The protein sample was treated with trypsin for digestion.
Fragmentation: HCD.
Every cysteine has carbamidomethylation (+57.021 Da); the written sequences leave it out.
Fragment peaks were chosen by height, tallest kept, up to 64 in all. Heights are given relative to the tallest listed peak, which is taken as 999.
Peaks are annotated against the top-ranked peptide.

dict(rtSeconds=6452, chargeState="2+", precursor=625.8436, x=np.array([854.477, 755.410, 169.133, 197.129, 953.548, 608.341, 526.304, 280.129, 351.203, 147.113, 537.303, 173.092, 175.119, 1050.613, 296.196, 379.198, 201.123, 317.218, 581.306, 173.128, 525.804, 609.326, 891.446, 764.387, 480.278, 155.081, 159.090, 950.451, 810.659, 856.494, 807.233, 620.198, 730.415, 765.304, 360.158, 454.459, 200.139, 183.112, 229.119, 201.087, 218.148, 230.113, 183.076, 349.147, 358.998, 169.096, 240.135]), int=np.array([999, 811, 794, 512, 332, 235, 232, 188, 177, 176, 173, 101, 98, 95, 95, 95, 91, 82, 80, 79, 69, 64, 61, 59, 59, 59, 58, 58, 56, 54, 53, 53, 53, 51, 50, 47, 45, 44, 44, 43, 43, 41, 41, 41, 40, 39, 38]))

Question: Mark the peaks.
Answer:
mz,ion
854.48,y8
755.41,y7
169.13,int(PV-CO)
197.13,int(PV)
953.55,y9
608.34,y6
280.13,b3-H2O
147.11,y1
537.30,y5
173.09,a2
296.20,int(PVV)
379.20,b4-H2O
317.22,y3
525.80,y10 2+
480.28,y4
201.09,b2
183.08,b2-H2O
169.10,int(AP)

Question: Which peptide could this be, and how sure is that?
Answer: EAPVVFAGYGIK - 0.99